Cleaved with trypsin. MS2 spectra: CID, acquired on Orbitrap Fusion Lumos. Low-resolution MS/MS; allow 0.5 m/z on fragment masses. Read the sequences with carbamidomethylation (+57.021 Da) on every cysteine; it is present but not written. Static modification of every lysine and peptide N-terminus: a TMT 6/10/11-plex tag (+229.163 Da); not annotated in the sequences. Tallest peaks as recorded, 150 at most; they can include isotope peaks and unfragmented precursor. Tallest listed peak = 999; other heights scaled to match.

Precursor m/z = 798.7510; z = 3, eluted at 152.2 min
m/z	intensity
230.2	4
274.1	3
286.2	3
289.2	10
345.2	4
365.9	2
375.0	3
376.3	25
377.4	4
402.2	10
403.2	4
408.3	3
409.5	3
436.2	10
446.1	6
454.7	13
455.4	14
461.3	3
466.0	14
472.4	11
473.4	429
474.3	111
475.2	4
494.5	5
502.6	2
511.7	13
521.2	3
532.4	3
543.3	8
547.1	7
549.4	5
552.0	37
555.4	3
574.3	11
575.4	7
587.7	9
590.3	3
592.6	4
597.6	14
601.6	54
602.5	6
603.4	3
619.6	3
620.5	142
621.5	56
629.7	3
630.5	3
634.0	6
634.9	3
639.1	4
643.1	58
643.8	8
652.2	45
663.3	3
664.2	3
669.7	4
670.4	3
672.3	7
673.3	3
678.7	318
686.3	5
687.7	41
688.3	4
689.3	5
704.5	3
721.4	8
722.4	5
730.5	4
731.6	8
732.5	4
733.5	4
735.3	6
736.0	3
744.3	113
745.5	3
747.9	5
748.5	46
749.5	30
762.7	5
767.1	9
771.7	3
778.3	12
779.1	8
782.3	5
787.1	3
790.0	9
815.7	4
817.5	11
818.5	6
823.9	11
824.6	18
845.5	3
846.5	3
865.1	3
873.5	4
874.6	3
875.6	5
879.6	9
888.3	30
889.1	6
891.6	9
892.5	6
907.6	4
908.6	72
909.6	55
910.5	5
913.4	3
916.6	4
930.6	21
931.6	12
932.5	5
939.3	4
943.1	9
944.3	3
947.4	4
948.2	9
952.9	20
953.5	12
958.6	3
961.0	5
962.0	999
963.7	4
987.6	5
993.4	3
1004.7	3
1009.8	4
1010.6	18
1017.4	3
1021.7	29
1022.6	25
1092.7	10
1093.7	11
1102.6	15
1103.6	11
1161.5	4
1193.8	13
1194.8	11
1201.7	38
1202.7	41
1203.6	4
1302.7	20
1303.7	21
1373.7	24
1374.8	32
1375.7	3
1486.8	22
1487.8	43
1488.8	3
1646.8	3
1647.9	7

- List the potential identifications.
  1. CANNQLGDVTALCQFPK 99%

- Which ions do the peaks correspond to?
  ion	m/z
y2	473.4
b11-H2O++	678.7
y3	620.5
b12++	744.3
y2 M+1	474.3
y5	908.6
b10-H2O++	643.1
y3 M+1	621.5
b9++	601.6
y4	748.5
b10++	652.2
b11++	687.7
b9	1201.7
b8++	552.0
y6	1021.7
y1	376.3
b11	1373.7
b12	1486.8
b6	930.6
b6 M+1	931.6
y1 M+1	377.4

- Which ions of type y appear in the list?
  y1, y2, y3, y4, y5 and y6.